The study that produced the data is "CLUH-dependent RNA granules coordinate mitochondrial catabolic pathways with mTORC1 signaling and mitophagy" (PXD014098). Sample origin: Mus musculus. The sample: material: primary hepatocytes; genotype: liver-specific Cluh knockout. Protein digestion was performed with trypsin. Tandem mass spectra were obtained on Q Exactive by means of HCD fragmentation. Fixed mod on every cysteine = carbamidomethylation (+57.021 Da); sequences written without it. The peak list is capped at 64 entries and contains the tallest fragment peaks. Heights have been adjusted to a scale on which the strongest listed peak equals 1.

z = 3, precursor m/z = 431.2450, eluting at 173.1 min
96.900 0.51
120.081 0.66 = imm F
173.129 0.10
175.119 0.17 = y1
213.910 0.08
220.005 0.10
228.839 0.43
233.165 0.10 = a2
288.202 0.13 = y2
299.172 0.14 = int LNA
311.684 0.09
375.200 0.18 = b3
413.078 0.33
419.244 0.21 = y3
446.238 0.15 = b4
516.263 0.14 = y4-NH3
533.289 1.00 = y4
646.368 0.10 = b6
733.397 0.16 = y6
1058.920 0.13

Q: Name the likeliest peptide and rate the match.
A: {"FLNALSLNMIR": 0.99}

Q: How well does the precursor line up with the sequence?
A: Error in ppm: +1.0 (calculated m/z 431.2446).

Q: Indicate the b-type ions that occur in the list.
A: b3, b4 and b6.